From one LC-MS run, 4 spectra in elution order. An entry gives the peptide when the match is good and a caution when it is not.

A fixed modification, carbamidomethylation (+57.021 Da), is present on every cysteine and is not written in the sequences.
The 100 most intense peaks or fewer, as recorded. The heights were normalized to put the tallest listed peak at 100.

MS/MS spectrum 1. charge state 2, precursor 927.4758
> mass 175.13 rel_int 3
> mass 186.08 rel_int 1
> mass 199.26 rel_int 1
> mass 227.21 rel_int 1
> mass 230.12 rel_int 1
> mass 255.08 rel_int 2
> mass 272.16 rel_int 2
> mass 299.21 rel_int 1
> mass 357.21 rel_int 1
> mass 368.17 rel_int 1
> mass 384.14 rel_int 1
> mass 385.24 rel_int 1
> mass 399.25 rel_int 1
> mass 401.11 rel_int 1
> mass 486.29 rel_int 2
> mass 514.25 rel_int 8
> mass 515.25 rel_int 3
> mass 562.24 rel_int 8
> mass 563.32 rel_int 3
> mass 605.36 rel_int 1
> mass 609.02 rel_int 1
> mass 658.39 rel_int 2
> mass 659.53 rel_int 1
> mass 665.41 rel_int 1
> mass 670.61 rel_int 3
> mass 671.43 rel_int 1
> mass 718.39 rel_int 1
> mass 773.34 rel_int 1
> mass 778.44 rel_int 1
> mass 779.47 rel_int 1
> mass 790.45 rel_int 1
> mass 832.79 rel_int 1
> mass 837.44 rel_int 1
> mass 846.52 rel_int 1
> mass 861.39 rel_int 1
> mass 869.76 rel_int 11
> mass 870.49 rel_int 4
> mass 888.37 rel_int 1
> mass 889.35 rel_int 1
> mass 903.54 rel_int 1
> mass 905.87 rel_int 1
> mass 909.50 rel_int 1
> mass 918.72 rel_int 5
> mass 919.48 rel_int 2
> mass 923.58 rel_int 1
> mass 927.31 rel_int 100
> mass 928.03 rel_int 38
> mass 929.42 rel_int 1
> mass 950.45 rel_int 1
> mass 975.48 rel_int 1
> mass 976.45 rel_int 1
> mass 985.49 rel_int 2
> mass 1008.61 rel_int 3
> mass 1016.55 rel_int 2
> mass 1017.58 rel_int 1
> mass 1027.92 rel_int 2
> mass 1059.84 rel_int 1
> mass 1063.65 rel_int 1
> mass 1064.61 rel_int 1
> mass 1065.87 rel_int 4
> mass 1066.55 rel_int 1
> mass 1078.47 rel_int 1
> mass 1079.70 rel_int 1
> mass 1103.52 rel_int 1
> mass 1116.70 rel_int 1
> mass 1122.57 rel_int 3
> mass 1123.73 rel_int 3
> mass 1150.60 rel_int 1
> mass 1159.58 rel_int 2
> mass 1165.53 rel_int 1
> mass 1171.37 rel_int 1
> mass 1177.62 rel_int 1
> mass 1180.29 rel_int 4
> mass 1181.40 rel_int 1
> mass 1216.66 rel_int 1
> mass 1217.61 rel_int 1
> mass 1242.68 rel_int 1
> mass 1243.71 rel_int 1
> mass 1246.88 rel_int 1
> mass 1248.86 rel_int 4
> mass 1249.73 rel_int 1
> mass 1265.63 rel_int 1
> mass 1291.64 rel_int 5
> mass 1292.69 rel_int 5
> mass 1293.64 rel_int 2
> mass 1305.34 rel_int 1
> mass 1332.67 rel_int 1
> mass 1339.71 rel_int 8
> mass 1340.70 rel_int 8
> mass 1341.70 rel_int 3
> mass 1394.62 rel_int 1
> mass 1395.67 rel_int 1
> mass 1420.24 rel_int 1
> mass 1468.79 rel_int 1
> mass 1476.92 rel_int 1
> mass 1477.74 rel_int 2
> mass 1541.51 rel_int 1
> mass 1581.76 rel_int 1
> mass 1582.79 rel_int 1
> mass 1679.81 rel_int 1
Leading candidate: DRLEPPELILDANMAR picked at isotope +1
Conf.: about even
Other contenders: none found
What each peak is: y1 at 175.13, b2-NH3 at 255.08, b2 at 272.16, a3 at 357.21, b3-NH3 at 368.17, b3 at 385.24, a4 at 486.29, b4 at 514.25, b4+i at 515.25, y5 at 562.24, y5+i at 563.32, y12²⁺ at 670.61, y7-NH3 at 773.34, y7 at 790.45, b7 at 837.44, y15²⁺ at 869.76, y8 at 903.54, b8 at 950.45, y9 at 1016.55, y9+i at 1017.58, b9 at 1063.65, b10-NH3 at 1159.58, y11 at 1242.68, y11+i at 1243.71, b11 at 1291.64, b11+i at 1292.69, y12 at 1339.71, y12+i at 1340.70, y13 at 1468.79, y14 at 1581.76, y14+i at 1582.79

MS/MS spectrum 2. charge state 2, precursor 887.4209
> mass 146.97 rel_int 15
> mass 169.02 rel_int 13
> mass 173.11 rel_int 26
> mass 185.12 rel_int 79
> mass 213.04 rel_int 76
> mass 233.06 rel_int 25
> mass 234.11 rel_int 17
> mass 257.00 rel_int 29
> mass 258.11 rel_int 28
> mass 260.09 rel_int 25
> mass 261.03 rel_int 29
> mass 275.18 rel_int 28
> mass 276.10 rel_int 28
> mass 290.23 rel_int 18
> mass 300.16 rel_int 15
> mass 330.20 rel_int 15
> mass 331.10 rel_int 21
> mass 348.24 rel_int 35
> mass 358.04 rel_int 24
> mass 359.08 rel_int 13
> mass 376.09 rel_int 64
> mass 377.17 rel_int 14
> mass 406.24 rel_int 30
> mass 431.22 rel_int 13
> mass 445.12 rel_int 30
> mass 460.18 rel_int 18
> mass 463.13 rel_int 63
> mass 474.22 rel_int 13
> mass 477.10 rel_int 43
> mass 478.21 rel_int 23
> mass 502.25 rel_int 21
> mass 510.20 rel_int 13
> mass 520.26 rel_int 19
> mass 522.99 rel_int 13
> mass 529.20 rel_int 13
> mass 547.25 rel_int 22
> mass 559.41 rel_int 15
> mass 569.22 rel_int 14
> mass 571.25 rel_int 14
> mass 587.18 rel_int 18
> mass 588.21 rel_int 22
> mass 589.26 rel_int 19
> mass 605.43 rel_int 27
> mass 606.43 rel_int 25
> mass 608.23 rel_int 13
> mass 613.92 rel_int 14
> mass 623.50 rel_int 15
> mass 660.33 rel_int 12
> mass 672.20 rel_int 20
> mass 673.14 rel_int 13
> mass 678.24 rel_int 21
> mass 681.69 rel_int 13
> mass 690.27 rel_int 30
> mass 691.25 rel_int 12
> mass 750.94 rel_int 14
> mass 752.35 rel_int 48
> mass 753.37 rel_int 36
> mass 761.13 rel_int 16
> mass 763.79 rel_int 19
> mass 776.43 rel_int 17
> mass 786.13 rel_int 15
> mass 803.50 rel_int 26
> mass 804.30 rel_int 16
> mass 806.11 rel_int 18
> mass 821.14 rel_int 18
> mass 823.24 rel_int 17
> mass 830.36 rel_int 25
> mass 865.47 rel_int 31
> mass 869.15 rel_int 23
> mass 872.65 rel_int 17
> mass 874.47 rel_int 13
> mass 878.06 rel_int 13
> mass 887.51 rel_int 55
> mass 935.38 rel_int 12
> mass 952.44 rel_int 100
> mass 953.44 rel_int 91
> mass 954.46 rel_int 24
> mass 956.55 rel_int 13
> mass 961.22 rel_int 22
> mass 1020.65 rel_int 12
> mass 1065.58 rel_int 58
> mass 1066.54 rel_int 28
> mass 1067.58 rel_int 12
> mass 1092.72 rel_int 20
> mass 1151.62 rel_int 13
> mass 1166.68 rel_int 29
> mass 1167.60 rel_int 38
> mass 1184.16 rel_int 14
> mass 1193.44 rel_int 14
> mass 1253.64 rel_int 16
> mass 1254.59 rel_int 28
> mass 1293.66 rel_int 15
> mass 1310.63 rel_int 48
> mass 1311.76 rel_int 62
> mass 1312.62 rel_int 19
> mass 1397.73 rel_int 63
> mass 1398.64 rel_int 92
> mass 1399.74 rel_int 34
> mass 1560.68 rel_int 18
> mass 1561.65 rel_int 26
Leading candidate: DPYSGSTISLFQAMQK picked at isotope +1
Conf.: less likely
Other contenders: DPYSGSTISLFQ[Deamidated]AMQK [less likely]
Either deamidation, or the instrument picked a heavier isotope.
What each peak is (top candidate): y1 at 146.97, a2 at 185.12, b2 at 213.04, y2 at 275.18, a3 at 348.24, b3-H2O at 358.04, b3 at 376.09, b3+i at 377.17, y3 at 406.24, b4-H2O at 445.12, y4-NH3 at 460.18, b4 at 463.13, y4 or y8²⁺ at 477.10, b5-H2O at 502.25, b5 at 520.26, y5-H2O at 587.18, y5-NH3 at 588.21, b7-H2O at 690.27, b7-H2O+i at 691.25, y6 at 752.35, y7 at 865.47, p-H2O²⁺ at 878.06, y8 at 952.44, y9 at 1065.58, y9+i at 1066.54, y10 at 1166.68, y11 at 1253.64, y12-NH3 at 1293.66, y12 at 1310.63, y13 at 1397.73, y14 at 1560.68

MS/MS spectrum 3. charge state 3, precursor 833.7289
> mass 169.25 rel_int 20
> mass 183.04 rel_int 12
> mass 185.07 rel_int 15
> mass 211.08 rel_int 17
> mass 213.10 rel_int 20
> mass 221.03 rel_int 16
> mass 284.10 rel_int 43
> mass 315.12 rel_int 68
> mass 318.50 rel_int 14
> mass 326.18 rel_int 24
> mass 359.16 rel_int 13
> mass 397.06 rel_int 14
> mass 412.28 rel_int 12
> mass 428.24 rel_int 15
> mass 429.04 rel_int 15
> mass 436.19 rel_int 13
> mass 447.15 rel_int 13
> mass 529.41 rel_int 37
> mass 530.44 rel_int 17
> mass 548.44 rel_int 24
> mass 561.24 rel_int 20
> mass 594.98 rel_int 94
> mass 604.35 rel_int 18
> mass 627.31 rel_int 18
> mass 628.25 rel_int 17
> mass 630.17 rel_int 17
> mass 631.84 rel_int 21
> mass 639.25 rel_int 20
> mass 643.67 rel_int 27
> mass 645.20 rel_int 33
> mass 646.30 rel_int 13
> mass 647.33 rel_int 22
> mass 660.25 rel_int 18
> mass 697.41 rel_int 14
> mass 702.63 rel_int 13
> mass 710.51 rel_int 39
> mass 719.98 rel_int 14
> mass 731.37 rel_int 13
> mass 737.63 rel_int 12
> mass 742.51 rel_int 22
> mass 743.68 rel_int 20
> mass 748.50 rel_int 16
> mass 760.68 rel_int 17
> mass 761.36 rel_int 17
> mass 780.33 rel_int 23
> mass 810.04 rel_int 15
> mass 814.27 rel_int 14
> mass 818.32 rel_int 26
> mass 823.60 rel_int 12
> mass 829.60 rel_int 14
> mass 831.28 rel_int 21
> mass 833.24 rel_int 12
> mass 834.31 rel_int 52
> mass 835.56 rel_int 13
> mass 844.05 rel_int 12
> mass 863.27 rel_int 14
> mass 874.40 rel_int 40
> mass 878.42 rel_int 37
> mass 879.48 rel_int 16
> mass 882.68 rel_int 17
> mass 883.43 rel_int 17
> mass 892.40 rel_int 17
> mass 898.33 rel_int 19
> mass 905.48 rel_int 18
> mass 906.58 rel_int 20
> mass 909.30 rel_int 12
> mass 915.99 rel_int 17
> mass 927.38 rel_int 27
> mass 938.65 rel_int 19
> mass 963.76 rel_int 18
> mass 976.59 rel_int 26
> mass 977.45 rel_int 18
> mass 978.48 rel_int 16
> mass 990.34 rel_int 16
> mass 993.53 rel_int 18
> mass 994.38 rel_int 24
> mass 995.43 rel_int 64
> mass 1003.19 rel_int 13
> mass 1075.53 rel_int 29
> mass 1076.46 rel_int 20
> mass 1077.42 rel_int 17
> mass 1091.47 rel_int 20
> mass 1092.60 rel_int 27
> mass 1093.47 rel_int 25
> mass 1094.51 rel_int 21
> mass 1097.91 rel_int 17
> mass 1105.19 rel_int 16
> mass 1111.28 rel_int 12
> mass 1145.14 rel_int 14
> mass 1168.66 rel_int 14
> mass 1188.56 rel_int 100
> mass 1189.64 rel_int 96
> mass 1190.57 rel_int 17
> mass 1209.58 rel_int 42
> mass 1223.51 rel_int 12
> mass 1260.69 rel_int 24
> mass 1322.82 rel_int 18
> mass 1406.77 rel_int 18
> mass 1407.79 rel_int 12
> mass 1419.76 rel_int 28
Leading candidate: ALTEDEGDYVFAPDAYNVTLPAK
Conf.: highly likely
Other contenders: none found
What each peak is: b2 at 185.07, y3 at 315.12, y4 at 428.24, y5 at 529.41, y5+i at 530.44, y11²⁺ at 594.98, y7 at 742.51, b8 at 831.28, y16²⁺ at 892.40, y8 at 905.48, y9 at 976.59, y9+i at 977.45, b9 at 994.38, b10-H2O at 1075.53, b10-H2O+i at 1076.46, y10 at 1091.47, y11 at 1188.56, y13 at 1406.77, y13+i at 1407.79

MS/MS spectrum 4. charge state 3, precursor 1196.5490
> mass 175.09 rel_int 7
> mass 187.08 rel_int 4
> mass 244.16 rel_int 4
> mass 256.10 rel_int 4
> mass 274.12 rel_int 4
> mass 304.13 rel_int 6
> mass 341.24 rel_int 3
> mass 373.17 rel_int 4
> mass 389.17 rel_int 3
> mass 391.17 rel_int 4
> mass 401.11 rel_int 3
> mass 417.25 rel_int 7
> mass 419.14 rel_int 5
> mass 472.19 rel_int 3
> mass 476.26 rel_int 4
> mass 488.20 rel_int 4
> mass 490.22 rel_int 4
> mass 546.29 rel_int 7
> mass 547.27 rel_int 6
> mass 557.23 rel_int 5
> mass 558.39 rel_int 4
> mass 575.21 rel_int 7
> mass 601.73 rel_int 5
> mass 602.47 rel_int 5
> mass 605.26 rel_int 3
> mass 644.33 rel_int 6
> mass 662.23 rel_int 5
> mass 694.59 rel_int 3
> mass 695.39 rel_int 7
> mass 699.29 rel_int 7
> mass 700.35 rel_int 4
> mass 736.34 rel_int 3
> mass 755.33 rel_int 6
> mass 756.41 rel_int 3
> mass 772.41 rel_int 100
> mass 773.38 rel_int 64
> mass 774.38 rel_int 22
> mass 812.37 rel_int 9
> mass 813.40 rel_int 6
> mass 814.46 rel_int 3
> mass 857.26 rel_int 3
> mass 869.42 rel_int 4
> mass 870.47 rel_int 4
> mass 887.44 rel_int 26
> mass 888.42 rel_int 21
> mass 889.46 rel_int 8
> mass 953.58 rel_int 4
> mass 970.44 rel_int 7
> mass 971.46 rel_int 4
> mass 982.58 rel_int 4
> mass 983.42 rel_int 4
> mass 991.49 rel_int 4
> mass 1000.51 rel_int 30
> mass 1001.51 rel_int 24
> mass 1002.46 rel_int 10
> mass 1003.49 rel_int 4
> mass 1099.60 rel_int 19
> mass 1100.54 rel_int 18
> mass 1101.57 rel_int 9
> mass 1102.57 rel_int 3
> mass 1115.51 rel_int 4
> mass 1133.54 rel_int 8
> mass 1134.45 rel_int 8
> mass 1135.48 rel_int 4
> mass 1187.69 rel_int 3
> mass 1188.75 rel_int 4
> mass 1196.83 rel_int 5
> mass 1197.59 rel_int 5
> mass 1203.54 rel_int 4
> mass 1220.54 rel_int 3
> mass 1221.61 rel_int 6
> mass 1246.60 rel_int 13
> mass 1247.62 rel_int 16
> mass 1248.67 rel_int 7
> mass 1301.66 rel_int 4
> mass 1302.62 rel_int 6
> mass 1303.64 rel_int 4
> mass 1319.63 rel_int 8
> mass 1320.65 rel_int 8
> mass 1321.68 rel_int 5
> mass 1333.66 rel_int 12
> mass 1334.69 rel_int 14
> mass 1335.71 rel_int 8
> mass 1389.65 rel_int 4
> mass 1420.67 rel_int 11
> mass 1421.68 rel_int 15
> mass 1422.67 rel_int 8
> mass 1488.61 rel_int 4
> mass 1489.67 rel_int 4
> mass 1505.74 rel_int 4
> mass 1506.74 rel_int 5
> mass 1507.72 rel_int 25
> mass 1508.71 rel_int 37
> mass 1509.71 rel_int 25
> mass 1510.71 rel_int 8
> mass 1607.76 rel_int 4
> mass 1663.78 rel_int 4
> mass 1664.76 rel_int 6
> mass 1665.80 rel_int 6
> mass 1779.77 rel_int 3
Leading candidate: N[Deamidated]PDKEDLGTYSVSVSDTDGVSSSFVLDPEELER
Conf.: highly likely
Other contenders: none found
What each peak is: y1 at 175.09, y2 at 304.13, y3 at 417.25, y4 at 546.29, a5 at 557.23, y6-NH3 at 755.33, y6-NH3+i at 756.41, y6 at 772.41, y6+i at 773.38, y7-H2O at 869.42, y7 at 887.44, b19²⁺ at 991.49, y8 at 1000.51, y8+i at 1001.51, y9 at 1099.60, b11-H2O at 1203.54, b11 at 1221.61, y10 at 1246.60, b12-H2O at 1302.62, y11 at 1333.66, b13-H2O at 1389.65, y12 at 1420.67, b14 at 1506.74, y13 at 1507.72, y15 at 1663.78

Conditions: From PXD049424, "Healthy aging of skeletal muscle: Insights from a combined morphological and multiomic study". Material from Homo sapiens was analysed. Recorded for this sample: material: skeletal muscle biopsy; clinical group: healthy (no neuromuscular disorder); extract: whole tissue protein lysate, tryptic digest. Protein cleavage by trypsin. Data were collected with HCD fragmentation on Orbitrap Fusion Lumos. The fragment scans are low resolution (about ±0.5 m/z).